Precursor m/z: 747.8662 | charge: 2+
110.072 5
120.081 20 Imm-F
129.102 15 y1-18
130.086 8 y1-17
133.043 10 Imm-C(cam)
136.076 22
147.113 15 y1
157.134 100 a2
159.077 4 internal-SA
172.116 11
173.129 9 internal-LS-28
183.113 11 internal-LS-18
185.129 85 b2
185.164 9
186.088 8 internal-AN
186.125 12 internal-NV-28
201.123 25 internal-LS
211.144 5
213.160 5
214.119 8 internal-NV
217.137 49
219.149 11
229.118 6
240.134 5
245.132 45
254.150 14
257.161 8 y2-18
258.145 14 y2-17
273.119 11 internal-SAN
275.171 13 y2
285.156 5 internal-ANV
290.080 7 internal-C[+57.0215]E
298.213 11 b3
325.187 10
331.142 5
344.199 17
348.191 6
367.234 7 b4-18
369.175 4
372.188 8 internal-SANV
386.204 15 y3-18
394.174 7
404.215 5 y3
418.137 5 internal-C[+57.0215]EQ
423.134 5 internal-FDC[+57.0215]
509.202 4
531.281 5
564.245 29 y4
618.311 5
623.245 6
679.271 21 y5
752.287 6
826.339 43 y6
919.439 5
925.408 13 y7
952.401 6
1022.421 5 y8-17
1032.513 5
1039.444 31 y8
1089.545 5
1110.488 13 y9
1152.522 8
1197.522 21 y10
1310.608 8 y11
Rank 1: AILSANVFDC[+57.0215]EQK, probability 99%
Mods: carbamidomethylation on C10; Molecular formula: C64H103N17O22S; Monoisotopic mass: 1493.7184 Da; Error: -0.4 ppm; Intensity explained: 68%; Bonds covered: 11 of 12; Measured neutral mass: 1493.718 Da

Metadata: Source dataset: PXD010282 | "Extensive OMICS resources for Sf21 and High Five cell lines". The study covers Spodoptera frugiperda and Trichoplusia ni. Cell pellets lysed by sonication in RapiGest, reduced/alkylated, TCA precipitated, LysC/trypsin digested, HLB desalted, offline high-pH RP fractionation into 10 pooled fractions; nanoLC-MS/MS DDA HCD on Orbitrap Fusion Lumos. Sample details: strain: Sf21; material: cells; extract: tryptic peptides, high pH reversed-phase prefractionated; method: MaxQuant Andromeda peak list, HCD FTMS. Digestion protease: trypsin. Processing: isotope clusters collapsed and converted to charge 1; other peaks left as measured.